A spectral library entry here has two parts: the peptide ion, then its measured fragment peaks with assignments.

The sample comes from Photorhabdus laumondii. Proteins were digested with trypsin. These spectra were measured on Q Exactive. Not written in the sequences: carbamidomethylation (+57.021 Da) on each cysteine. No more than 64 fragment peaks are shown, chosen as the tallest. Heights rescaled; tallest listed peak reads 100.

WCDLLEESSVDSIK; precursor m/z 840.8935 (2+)
(993.47,100) = y9
(159.09,100) = W immonium
(1106.56,78) = y10
(1334.67,75) = y12
(462.15,59) = b3
(864.43,50) = y8
(735.39,42) = y7
(347.12,41) = b2
(445.12,39)
(389.15,29) = int CDL
(319.12,29) = a2
(1219.64,26) = y11
(1494.70,24) = y13
(462.25,24) = y4
(347.23,22) = y3
(170.06,21)
(541.37,21)
(575.23,18) = b4
(204.11,18)
(648.36,17) = y6
(147.11,16) = y1
(302.10,15)
(975.46,15) = y9-18
(558.20,15)
(547.23,14) = a4
(276.07,14) = int CD
(330.09,13)
(354.11,13)
(247.09,11)
(530.21,11)
(502.23,11) = int CDLL
(132.08,10)
(130.07,10)
(846.43,9) = y8-18
(561.33,8) = y5
(428.09,8)
(660.32,7) = a5
(130.09,7) = y1-17
(688.31,7) = b5
(228.11,7)
(260.20,7) = y2
(336.10,7)
(371.13,7)
(129.10,6) = y1-18
(342.20,6) = int DLL
(541.18,6)
(300.17,5)
(643.29,5)
(187.09,5)
(832.38,5) = precursor-17^2+
(1316.66,5) = y12-18
(239.08,4)
(156.08,4)
(671.29,4)
(1088.55,4) = y10-18
(631.27,4)
(760.33,4)
(772.33,4)
(324.23,4)
(201.12,3) = int SI
(243.13,3) = int LE
(829.35,3)
(474.24,3)
(1477.67,3) = y13-17
Certainty: near certain, 99%